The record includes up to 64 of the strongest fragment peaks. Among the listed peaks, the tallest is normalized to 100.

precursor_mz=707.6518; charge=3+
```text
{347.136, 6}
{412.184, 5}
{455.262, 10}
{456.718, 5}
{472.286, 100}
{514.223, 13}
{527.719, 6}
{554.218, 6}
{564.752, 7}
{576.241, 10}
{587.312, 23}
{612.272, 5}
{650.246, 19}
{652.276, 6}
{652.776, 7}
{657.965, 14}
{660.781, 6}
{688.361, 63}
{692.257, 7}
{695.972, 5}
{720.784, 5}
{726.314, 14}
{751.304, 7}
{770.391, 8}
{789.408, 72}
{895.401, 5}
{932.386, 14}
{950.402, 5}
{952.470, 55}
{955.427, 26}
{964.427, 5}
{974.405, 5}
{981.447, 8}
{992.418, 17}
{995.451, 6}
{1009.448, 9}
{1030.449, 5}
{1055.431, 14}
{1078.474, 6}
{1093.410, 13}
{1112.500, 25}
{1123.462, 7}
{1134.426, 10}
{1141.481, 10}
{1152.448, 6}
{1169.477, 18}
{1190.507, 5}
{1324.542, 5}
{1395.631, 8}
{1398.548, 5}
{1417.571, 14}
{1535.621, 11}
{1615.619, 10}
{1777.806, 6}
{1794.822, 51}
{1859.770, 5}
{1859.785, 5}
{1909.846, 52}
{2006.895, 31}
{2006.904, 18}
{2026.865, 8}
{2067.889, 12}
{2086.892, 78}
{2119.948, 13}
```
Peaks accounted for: 472.29 (y4), 587.31 (y5 +D), 688.36 (y6 +T), 789.41 (y7 +T), 952.47 (y8 +Y), 1112.50 (y9 +C(+57.02)), 1395.63 (y11 +PW), 1794.82 (y15), 1909.85 (y16 +D), 955.43 (y16++), 2006.90 (y17 +P), 726.31 (b7), 412.18 (b8++ +P), 1009.45 (b9 +W), 1169.48 (b10 +C(+57.02)), 455.26 (y4-NH3), 1777.81 (y15-NH3), 992.42 (b9-NH3), 1152.45 (b10-NH3), 576.24 (b10-H2O++), 981.45 (a9), 1141.48 (a10), 612.27 (int(PDGDRA))
Peptide candidates: {"NPDGDRAPWC(+57.02)YTTDPTVR": "confident, 99%"}
Mods: carbamidomethylation on C10
Elemental formula: C90H133N27O31S
Backbone bonds with an ion: 11 of 17
Precursor neutral mass: 2119.934 Da
Order not fixed by the main ion series: G4-A7, P15-R18

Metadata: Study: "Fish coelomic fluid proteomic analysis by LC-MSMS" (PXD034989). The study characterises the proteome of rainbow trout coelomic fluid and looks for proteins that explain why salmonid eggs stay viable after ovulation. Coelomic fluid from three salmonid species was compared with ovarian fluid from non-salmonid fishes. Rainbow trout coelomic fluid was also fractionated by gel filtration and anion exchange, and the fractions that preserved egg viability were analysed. Protease for the digest: trypsin. Data were collected on timsTOF Pro.